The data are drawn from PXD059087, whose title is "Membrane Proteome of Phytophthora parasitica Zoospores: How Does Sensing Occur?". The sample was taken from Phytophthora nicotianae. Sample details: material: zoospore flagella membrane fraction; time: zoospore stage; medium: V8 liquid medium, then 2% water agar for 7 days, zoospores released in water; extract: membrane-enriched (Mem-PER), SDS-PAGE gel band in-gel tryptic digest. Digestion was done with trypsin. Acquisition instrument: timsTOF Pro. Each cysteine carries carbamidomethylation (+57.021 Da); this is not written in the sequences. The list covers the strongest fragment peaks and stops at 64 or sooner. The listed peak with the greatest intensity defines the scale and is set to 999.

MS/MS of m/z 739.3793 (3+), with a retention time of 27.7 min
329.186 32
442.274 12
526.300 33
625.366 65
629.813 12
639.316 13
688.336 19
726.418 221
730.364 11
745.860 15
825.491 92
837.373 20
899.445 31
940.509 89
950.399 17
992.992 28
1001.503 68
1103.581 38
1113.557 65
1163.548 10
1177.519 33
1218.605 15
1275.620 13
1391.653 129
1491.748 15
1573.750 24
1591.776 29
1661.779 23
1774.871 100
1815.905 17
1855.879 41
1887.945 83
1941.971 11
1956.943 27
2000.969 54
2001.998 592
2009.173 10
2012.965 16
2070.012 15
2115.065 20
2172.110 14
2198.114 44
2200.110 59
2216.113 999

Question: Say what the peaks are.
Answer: b3+ (329.186) | b4+ (442.274) | y4+ (526.300) | y5+ (625.366) | b11-H2O++ (629.813) | y6+ (726.418) | b13++ (745.860) | y7+ (825.491) | y8+ (940.509) | y17-NH3++ (992.992) | y17++ (1001.503) | y9+ (1103.581) | b10+ (1113.557) | y10+ (1218.605) | y11+ (1275.620) | b12+ (1391.653) | b14-H2O+ (1573.750) | b14+ (1591.776) | y14+ (1661.779) | y15+ (1774.871) | y16+ (1887.945) | b17+ (1956.943) | y17+ (2001.998) | b18+ (2070.012) | y18+ (2115.065)

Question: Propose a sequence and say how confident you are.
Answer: TINIIRDDGDYDVTVEHLK
Certainty: very high, 99%